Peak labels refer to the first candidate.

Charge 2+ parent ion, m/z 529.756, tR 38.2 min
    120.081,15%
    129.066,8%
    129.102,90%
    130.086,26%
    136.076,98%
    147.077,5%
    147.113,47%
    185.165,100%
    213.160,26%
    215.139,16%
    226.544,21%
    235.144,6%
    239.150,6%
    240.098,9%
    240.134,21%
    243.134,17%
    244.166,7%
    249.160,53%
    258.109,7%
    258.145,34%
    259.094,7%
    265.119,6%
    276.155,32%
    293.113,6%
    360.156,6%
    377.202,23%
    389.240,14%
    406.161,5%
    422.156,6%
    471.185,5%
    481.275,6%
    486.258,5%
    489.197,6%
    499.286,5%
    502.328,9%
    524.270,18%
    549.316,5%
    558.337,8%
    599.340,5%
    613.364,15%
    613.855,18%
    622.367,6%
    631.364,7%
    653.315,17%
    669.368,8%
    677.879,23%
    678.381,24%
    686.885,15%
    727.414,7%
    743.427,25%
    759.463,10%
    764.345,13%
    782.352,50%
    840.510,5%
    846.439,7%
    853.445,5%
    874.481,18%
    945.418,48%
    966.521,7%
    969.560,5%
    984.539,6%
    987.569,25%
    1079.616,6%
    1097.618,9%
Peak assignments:
147.113 y1
276.155 y2
377.202 y3
524.270 y4
653.315 y5
782.352 y6
945.418 y7
129.102 y1-H2O
130.086 y1-NH3
258.145 y2-H2O
764.345 y6-H2O
249.160 a2
259.094 internal EE
265.119 internal YE-CO
293.113 internal YE
406.161 internal EEF
422.156 internal YEE
120.081 imm F
136.076 imm Y
Ranking:
1) IYEEFTEK	0.99
Modified residues: none
Theoretical neutral mass: 1057.4968 Da
Backbone bonds with an ion: 7 of 7
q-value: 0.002
Protein match: Lon protease (lon, H9UA14)
Position in protein: 536-543
Observed mass: 1057.497 Da
Likely co-fragmented peptide: VLEQKLDKEILEK, charge 3, m/z 528.98; its peaks: b2 213.160, y3 389.240, y5 631.364, y6 759.463, y7 874.481, y8 987.569

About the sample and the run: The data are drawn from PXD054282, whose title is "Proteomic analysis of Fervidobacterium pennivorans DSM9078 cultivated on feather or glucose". Sample source (organism): Fervidobacterium pennivorans DSM 9078. The sample: strain: DSM 9078; genome: CP003260. Protein digestion was performed with trypsin. Instrument | Orbitrap Exploris 480.